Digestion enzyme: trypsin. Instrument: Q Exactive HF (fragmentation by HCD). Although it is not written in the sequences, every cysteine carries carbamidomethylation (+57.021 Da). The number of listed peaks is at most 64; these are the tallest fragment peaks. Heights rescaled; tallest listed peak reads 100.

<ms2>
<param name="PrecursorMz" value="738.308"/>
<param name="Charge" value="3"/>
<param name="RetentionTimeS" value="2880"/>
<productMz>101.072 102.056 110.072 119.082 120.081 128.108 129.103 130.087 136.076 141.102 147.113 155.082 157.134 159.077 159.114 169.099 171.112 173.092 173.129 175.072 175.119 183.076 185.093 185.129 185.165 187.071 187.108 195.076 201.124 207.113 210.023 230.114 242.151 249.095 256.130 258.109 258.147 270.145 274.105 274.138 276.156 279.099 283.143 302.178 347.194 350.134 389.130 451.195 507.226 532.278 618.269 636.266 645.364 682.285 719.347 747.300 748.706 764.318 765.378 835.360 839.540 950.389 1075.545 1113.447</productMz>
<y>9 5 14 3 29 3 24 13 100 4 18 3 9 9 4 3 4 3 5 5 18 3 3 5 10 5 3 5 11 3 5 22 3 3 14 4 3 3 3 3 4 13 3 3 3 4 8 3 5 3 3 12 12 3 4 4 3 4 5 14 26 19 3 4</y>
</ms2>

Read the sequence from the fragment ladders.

Taking the precursor at m/z 738.308 with its charge of 3+, we get a neutral mass of 2211.902 Da.

Starting from water plus a proton (19.018), the y series reads from the C-terminus:
y1 147.113: +128.095 = K
y2 276.156: +129.043 = E
y3 347.194: +71.038 = A
y4 507.226: +160.032 = C(+57.02)
y5 636.266: +129.040 = E
y6 764.318: +128.052 = Q
y7 835.360: +71.042 = A
y8 950.389: +115.029 = D
y9 1113.447: +163.058 = Y
Gap between the last y ion and the whole peptide (MH+): 1099.46 = an unread stretch

From the N-terminus, the b series, with one proton (1.007) as its origin:
b2 175.072: +174.065 = tentatively S + S
b3 274.138: +99.066 = V

Across the two ladders, b 274.138 to the complement of y 1113.447: 826.33 = an unread stretch

From these steps alone: [gap 174.065]V[gap 826.33]YDAQECAEK.

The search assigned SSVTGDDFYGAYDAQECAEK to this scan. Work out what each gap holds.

174.065: SS, 174.064 by calculation
826.33: TGDDFYGA, 826.313 by calculation
Total: 2211.890 Da calculated, 2211.902 Da from the precursor.

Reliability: 99%
Fragment annotation:
imm Q 101.072
imm E 102.056
imm F 120.081
y1-H2O 129.103
y1-NH3 130.087
imm Y 136.076
y1 147.113
internal TG 159.077
internal SV-CO 159.114
internal SV-H2O 169.099
internal VT-CO 173.129
b2 175.072
internal DA 187.071
internal SV 187.108
internal VT 201.124
internal QE-CO 230.114
b3-H2O 256.130
internal QE 258.109
y2-H2O 258.147
internal TGD 274.105
b3 274.138
y2 276.156
internal YD 279.099
y3 347.194
internal AYD 350.134
internal TGDD 389.130
y4 507.226
y5 636.266
y6-NH3 747.300
y6 764.318
y7 835.360
y8 950.389
y9 1113.447